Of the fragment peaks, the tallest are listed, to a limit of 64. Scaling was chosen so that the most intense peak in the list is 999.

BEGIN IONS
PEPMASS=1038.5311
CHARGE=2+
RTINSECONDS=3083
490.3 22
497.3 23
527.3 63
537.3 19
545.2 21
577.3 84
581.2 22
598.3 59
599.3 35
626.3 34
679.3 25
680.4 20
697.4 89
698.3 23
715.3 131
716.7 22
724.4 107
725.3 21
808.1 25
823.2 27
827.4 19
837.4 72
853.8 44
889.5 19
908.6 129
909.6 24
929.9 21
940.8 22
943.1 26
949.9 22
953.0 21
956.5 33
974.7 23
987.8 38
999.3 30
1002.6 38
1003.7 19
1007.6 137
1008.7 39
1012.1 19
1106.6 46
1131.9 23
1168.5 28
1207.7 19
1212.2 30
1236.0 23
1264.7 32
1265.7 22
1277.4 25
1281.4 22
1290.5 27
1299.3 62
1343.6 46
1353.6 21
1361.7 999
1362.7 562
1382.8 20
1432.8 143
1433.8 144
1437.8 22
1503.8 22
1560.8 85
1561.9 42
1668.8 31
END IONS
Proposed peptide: EAVSEGAAPGTVVALFSVTDR
Confidence in the match: 99%
Elemental formula: C90H146N24O32 | Calculated monoisotopic mass: 2075.0535 Da | Error: -2.8 ppm | Explained intensity: 73% | Cleavages seen: 13 of 20 | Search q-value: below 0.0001 | Protein's organism: Homo sapiens | Residues whose order the peaks leave open: E1-E5, V18-R21
Interpreted peaks:
y4: 490.3
y5: 577.3
y6: 724.4
y7: 837.4
y8: 908.6
y9: 1007.6
y10: 1106.6
y11: 1207.7
y12: 1264.7
y13: 1361.7
y14: 1432.8
y15: 1503.8
y16: 1560.8
b8: 715.3
b13: 1168.5
b7-H2O: 626.3
b8-H2O: 697.4
a6: 545.2
y6+i: 725.3
y8+i: 909.6
y9+i: 1008.7
y12+i: 1265.7
y13+i: 1362.7
y14+i: 1433.8
y16+i: 1561.9

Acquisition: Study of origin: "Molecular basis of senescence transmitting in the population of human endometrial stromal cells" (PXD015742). The sample was prepared from Homo sapiens. Sample conditions: strain: endometrial stromal cells from menstrual blood; material: conditioned medium (secretome); treatment: untreated (young control); medium: serum-free DMEM/F12, 16 h conditioning. The protease here was trypsin. Run on LTQ Orbitrap Velos. Expect fragment mass errors of up to 0.5 m/z.